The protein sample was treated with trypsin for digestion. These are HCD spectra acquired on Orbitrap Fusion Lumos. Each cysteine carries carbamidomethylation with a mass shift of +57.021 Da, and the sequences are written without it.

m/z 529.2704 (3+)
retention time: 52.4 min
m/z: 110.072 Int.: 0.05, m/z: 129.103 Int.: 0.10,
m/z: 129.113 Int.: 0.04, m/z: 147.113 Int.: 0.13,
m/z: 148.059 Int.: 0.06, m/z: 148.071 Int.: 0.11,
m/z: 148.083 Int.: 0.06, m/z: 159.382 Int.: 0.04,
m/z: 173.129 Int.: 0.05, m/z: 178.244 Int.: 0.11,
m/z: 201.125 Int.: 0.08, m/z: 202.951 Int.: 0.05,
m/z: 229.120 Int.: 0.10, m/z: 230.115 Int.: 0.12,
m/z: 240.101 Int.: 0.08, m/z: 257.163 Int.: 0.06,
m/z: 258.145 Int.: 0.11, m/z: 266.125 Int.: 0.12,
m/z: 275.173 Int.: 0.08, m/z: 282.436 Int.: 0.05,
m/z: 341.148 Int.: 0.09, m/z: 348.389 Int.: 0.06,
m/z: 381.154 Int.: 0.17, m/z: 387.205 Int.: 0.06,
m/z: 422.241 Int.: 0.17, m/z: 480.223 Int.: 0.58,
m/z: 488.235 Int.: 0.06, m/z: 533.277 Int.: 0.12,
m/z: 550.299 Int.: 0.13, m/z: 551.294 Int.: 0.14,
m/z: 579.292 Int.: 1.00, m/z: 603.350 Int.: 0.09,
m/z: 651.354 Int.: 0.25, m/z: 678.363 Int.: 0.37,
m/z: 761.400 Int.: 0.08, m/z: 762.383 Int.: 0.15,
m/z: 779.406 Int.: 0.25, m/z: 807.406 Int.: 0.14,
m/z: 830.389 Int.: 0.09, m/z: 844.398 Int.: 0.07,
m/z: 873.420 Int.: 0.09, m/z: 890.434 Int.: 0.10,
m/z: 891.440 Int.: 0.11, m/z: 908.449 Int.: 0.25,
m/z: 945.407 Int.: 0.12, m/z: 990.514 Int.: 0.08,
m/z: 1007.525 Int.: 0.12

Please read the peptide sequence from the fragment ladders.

Precursor (3+) at m/z 529.2704: neutral mass 1584.789 Da.

y fragments, read from the C-terminus, starting with one water and one proton (19.018):
y1 147.113: +128.095 = K
y2 275.173: +128.060 = Q
y3 422.241: +147.068 = F
y4 550.299: +128.058 = Q
y5 651.354: +101.055 = T
y6 779.406: +128.052 = Q
y7 908.449: +129.043 = E
y8 1007.525: +99.076 = V
From: last y ion; to: whole peptide (MH+); difference: 578.27 = an open gap

b ladder, starting at 1.007 for a proton, read from the N-terminus:
b2 266.125: +265.118 = a gap that fits H + Q (order open)
b3 381.154: +115.029 = D
b4 480.223: +99.069 = V
b5 579.292: +99.069 = V
b6 678.363: +99.071 = V
b7 807.406: +129.043 = E

Putting the steps together: [gap 265.118]DVVVEQTQFQK. This is not a full sequence.

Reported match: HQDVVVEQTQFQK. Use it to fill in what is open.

- HQ: calculated 265.117, observed 265.118
Calculated mass 1584.790 Da; observed 1584.789 Da.

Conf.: confident, 99%
Interpreted peaks: b5 (579.292), b4 (480.223), b6 (678.363), y5 (651.354), y7 (908.449), y6 (779.406), b3 (381.154), y3 (422.241), y6-17 (762.383), b7 (807.406), a5 (551.294), y4 (550.299), y1 (147.113), QT internal (230.115), b2 (266.125), y8 (1007.525), y4-17 (533.277), y2-17 (258.145), y7-18 isotope (891.440), y1-18 (129.103), y7-18 (890.434), VE internal (229.120), y6-18 (761.400), y2 (275.173), VE-28 internal (201.125), y2-18 (257.163), Imm-H (110.072)